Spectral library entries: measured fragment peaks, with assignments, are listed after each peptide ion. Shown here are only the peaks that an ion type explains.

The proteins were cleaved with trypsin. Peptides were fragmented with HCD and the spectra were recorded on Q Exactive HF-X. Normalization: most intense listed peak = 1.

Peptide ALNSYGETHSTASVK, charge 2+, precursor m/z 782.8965
129.1040 (0.24) y1-H2O
130.0882 (0.15) y1-NH3
136.0774 (0.09) immonium Y
147.1152 (0.36) y1
157.1359 (0.55) a2
185.1313 (0.46) b2
202.0848 (0.23) internal NS
228.1361 (0.07) internal LN
246.1853 (0.09) y2
299.1753 (0.25) b3
333.2180 (0.13) y3
368.1983 (0.21) b4-H2O
386.2080 (0.22) b4
404.2565 (0.07) y4
505.3070 (0.07) y5
508.7638 (0.09) y10++
531.2680 (0.09) b5-H2O
590.2939 (0.15) y11++
592.3383 (0.24) y6
633.8112 (0.24) y12++
681.8290 (0.14) y13-H2O++
682.3220 (0.20) y13-NH3++
690.8333 (0.66) y13++
729.4033 (0.20) y7
747.3763 (0.13) y14++
773.8881 (0.27) precursor-H2O++
774.3871 (0.32) precursor-NH3++
830.4470 (0.27) y8
959.4948 (0.12) y9
1016.5159 (1.00) y10
1179.5804 (0.37) y11
1266.6077 (0.24) y12
1380.6525 (0.17) y13
Match probability: 99%

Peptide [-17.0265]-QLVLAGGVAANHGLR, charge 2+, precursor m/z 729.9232
175.1215 (0.19) y1
197.1312 (0.14) a2
284.2005 (0.14) internal VLA
288.2070 (0.17) y2
296.2008 (0.13) a3
324.1962 (0.64) b3
345.2266 (0.10) y3
409.2865 (0.24) a4
437.2817 (0.58) b4
476.2664 (0.20) y10++
482.2879 (0.08) y4
508.3202 (0.23) b5
511.7849 (0.26) y11++
565.3420 (0.11) b6
568.3285 (0.22) y12++
596.3366 (0.11) y5
622.3652 (0.14) b7
667.3730 (0.19) y6
721.4154 (0.09) precursor-NH3++
738.4112 (0.48) y7
837.4805 (0.12) y8
894.5018 (0.23) y9
951.5251 (1.00) y10
1022.5631 (0.54) y11
1135.6498 (0.10) y12
Match probability: 99%

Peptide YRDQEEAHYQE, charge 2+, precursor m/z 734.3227
110.0732 (0.77) immonium H
136.0779 (0.65) immonium Y
258.1124 (0.36) y2-H2O
259.0951 (0.32) y2-NH3
276.1221 (0.34) y2
292.1327 (0.55) internal YQ
439.1847 (0.21) y3
515.2293 (1.00) b8++
596.7584 (0.41) b9++
597.2627 (0.48) b9++ isotope
647.2902 (0.34) y5
660.7894 (0.45) b10++
692.3141 (0.13) b5
725.3065 (0.14) precursor-H2O++
725.8138 (0.47) precursor-NH3++
892.3914 (0.59) b7
1029.4580 (0.56) b8
1192.5112 (0.22) b9
1193.5101 (0.28) b9 isotope
Match probability: 99%

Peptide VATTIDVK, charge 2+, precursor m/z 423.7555
129.1043 (0.63) y1-H2O
130.0883 (0.28) y1-NH3
143.1201 (1.00) a2
147.1150 (0.49) y1
171.1154 (0.26) b2
246.1848 (0.24) y2
312.1612 (0.07) internal TID-H2O
330.1709 (0.07) internal TID
361.2129 (0.08) y3
431.2202 (0.10) internal TTID
575.3510 (0.08) y5
676.3969 (0.27) y6
729.4222 (0.07) y7-H2O
747.4334 (0.16) y7
Match probability: 99%

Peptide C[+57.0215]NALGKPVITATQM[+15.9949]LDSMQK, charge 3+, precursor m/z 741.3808
101.0728 (0.14) immonium Q
129.1041 (0.34) y1-H2O
130.0885 (0.13) y1-NH3
133.0451 (0.26) a1
147.1149 (0.31) y1
169.1361 (0.15) internal PV-CO
173.0944 (0.11) internal TA
186.1264 (0.22) internal GK
197.1313 (0.21) internal PV
219.0825 (0.12) internal SM
230.1175 (0.13) internal TQ
258.0569 (0.15) b2-NH3
258.1474 (0.16) y2-NH3
275.0845 (0.64) b2
275.1752 (0.17) y2
310.2180 (0.14) internal PVI
329.0952 (0.09) b3-NH3
346.1227 (1.00) b3
406.2168 (0.12) y3
459.2086 (0.20) b4
489.7296 (0.12) y8-H2O++
493.2500 (0.42) y4
518.7911 (0.09) b10-H2O++
608.2783 (0.33) y5
644.3269 (0.11) b6
721.3637 (0.40) y6
735.3795 (0.22) precursor-H2O+++
804.4019 (0.18) y7-CH4SO
840.4522 (0.20) b8
868.4019 (0.51) y7
953.5371 (0.21) b9
979.4357 (0.14) y8-NH3
996.4661 (0.33) y8
1097.5167 (0.52) y9
1168.5565 (0.16) y10
1205.6002 (0.10) y11-CH4SO
1269.6030 (0.19) y11
Match probability: 99%